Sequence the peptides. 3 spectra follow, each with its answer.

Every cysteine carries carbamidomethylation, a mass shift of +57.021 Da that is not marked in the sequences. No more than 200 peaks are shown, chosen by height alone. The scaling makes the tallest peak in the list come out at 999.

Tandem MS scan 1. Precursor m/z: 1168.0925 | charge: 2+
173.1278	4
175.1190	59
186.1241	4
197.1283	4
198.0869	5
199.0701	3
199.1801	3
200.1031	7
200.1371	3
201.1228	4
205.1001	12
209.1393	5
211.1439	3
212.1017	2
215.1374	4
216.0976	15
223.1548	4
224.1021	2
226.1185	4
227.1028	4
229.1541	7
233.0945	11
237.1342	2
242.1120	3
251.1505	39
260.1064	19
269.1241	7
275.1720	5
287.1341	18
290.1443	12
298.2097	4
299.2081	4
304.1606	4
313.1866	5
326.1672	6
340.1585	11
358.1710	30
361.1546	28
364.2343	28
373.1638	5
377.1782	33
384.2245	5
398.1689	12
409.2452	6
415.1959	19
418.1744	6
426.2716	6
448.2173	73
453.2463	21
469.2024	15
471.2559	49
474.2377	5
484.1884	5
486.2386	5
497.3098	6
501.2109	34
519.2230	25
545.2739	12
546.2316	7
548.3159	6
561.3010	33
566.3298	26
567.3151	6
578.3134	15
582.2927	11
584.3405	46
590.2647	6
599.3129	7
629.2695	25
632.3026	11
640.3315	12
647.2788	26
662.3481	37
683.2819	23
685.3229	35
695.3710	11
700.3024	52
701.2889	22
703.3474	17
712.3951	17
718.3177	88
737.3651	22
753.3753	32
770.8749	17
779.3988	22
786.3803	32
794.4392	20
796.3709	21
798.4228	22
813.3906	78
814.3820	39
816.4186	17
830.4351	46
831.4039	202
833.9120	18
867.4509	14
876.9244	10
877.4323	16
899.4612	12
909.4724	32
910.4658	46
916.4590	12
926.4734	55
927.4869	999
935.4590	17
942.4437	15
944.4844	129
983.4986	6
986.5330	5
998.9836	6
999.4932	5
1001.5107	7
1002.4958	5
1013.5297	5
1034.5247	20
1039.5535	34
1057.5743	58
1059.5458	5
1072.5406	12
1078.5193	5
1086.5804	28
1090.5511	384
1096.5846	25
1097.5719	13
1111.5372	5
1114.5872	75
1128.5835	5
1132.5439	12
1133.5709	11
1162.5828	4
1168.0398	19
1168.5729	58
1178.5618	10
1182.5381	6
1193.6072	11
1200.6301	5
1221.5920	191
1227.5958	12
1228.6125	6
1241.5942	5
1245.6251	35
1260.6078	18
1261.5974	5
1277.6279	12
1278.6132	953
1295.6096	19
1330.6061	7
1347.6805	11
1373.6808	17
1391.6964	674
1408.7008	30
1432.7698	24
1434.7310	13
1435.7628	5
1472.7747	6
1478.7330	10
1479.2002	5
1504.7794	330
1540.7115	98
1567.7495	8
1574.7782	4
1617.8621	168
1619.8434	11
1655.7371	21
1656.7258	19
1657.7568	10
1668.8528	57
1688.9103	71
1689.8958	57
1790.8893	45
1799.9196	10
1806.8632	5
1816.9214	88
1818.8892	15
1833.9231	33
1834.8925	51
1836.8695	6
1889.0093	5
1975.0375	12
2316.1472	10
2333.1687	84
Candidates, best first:
* TMQSAQALILGMYPPATIASDR [firm]
Calculated mass: 2334.1712 Da
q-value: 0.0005
Residues whose order the peaks leave open: T1-M2, S4-A5, P15-A16
Ion assignments: 175.1190 y1, 290.1443 y2, 377.1782 y3, 448.2173 y4, 561.3010 y5, 662.3481 y6, 830.4351 y8, 927.4869 y9, 1090.5511 y10, 1221.5920 y11, 1278.6132 y12, 1391.6964 y13, 1504.7794 y14, 1617.8621 y15, 1688.9103 y16, 1975.0375 y19, 233.0945 b2, 361.1546 b3, 519.2230 b5, 647.2788 b6, 718.3177 b7, 831.4039 b8, 944.4844 b9, 1057.5743 b10, 1114.5872 b11, 1245.6251 b12, 1408.7008 b13, 909.4724 y9-H2O, 910.4658 y9-NH3, 1072.5406 y10-H2O, 1260.6078 y12-H2O, 1373.6808 y13-H2O, 1799.9196 y17-NH3, 501.2109 b5-H2O, 629.2695 b6-H2O, 700.3024 b7-H2O, 701.2889 b7-NH3, 813.3906 b8-H2O, 814.3820 b8-NH3, 926.4734 b9-H2O, 1039.5535 b10-H2O, 1096.5846 b11-H2O, 1097.5719 b11-NH3, 205.1001 a2, 197.1283 internal TI-H2O, 198.0869 internal QS-H2O, 200.1031 internal AQ, 215.1374 internal TI, 216.0976 internal QS, 260.1064 internal MQ, 269.1241 internal QSA-H2O, 287.1341 internal QSA, 298.2097 internal ALI, 313.1866 internal QAL, 358.1710 internal SAQA, 384.2245 internal AQAL, 415.1959 internal QSAQ, 418.1744 internal MQSA, 426.2716 internal QALI

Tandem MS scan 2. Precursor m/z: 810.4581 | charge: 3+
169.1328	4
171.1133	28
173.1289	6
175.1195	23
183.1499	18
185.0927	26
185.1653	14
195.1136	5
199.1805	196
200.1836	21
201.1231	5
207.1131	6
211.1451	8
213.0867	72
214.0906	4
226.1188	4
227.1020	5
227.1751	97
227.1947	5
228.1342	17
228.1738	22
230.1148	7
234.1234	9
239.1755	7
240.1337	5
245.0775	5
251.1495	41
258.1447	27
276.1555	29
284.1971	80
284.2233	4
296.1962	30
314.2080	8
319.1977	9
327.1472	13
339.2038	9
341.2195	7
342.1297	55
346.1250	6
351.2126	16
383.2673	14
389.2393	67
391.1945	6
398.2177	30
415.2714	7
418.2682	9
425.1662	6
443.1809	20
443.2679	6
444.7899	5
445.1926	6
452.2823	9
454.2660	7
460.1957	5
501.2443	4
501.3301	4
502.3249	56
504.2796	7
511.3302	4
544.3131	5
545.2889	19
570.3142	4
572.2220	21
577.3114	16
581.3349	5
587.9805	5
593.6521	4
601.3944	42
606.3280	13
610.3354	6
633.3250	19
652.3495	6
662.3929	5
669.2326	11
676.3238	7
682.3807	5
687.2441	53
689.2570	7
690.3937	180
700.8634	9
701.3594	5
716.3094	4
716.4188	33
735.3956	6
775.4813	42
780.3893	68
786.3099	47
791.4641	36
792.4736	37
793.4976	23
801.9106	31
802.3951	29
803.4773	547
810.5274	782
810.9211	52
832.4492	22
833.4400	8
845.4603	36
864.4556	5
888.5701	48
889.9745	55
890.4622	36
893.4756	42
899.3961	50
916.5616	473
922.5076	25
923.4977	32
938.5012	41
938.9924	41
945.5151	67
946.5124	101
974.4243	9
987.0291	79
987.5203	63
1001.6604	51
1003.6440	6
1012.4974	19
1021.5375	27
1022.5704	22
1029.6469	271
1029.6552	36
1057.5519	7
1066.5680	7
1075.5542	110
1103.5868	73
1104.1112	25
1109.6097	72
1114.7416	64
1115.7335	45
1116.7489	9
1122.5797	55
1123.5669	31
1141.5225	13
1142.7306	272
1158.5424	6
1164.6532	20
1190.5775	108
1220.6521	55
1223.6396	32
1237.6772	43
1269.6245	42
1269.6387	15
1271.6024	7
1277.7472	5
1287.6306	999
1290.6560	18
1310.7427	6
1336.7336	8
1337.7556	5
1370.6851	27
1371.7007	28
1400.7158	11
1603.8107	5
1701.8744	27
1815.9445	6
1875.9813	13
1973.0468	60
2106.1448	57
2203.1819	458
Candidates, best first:
* LLPPRPEIIIPDETEDVILEK [firm]
Calculated mass: 2428.3465 Da
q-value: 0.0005
Residues whose order the peaks leave open: P4-E7, E20-K21
Ion assignments: 276.1555 y2, 389.2393 y3, 502.3249 y4, 601.3944 y5, 716.4188 y6, 845.4603 y7, 946.5124 y8, 1075.5542 y9, 1190.5775 y10, 1287.6306 y11, 1400.7158 y12, 700.8634 y12++, 2106.1448 y18, 2203.1819 y19, 227.1751 b2, 803.4773 b7, 916.5616 b8, 1029.6469 b9, 1142.7306 b10, 258.1447 y2-H2O, 1269.6245 y11-H2O, 199.1805 a2, 775.4813 a7, 888.5701 a8, 1114.7416 a10, 183.1499 internal LP-CO, 185.0927 internal PD-CO, 195.1136 internal PP, 211.1451 internal LP, 213.0867 internal PD, 227.1020 internal PE, 245.0775 internal DE, 342.1297 internal PDE, 346.1250 internal DET, 351.2126 internal PPR, 443.1809 internal PDET, 445.1926 internal TEDV, 572.2220 internal PDETE, 577.3114 internal PPRPE, 687.2441 internal PDETED, 690.3937 internal PPRPEI, 200.1836 a2 M+1, 214.0906 internal PD M+1, 701.3594 y12++ M+1

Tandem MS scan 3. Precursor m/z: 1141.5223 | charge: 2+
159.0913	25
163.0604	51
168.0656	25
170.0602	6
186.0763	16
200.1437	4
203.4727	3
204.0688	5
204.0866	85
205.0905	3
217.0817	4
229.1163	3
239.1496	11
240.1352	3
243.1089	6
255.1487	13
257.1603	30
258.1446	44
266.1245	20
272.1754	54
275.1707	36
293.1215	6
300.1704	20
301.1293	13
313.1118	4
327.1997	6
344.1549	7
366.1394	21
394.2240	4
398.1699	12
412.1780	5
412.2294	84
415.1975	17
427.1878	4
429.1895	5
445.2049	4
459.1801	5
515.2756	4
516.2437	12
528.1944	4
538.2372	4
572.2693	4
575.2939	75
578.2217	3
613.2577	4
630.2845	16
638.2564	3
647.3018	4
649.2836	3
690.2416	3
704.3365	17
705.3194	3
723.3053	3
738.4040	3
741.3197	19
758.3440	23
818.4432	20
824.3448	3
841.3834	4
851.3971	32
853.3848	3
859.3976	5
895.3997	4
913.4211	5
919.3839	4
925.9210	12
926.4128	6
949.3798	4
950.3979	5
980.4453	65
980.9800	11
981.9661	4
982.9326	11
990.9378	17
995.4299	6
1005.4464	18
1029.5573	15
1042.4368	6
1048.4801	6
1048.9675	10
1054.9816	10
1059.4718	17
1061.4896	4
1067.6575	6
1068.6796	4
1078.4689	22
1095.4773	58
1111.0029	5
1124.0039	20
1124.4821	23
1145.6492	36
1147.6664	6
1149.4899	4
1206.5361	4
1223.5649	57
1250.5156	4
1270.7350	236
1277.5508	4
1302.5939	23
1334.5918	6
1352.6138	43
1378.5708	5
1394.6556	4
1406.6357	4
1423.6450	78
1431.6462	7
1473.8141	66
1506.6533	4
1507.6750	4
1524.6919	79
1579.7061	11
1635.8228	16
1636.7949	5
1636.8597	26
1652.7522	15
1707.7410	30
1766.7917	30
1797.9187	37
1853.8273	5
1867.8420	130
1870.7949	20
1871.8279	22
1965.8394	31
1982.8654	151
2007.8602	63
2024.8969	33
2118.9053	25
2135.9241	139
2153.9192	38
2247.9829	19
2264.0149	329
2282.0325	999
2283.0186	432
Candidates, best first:
* WLDTNQTAEKDEFEYHQK [firm]
Calculated mass: 2281.0287 Da
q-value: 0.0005
Residues whose order the peaks leave open: none
Ion assignments: 275.1707 y2, 412.2294 y3, 575.2939 y4, 704.3365 y5, 851.3971 y6, 980.4453 y7, 1095.4773 y8, 1223.5649 y9, 1352.6138 y10, 1423.6450 y11, 1524.6919 y12, 1652.7522 y13, 1766.7917 y14, 1867.8420 y15, 1982.8654 y16, 1048.4801 y17++, 300.1704 b2, 415.1975 b3, 516.2437 b4, 630.2845 b5, 758.3440 b6, 859.3976 b7, 1059.4718 b9, 1302.5939 b11, 1431.6462 b12, 1707.7410 b14, 1870.7949 b15, 2007.8602 b16, 2135.9241 b17, 257.1603 y2-H2O, 258.1446 y2-NH3, 1206.5361 y9-NH3, 1334.5918 y10-H2O, 1507.6750 y12-NH3, 1965.8394 y16-NH3, 982.9326 y16-H2O++, 613.2577 b5-NH3, 741.3197 b6-NH3, 841.3834 b7-H2O, 1042.4368 b9-NH3, 995.4299 b16-H2O++, 2118.9053 b17-NH3, 272.1754 a2, 2282.0325 precursor, 217.0817 internal DT, 229.1163 internal LD, 243.1089 internal NQ, 266.1245 internal HQ, 301.1293 internal YH, 344.1549 internal TNQ, 429.1895 internal YHQ, 445.2049 internal TNQT, 459.1801 internal DTNQ, 159.0913 imm(W), 2283.0186 precursor M+1

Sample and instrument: Source species: Nematostella vectensis. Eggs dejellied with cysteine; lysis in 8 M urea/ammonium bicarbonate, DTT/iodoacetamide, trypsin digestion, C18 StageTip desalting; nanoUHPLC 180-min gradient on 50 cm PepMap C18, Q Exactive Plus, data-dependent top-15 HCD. Proteins were subjected to digestion with trypsin. Fragment m/z values are singly charged equivalents where a charge could be assigned, and as recorded otherwise.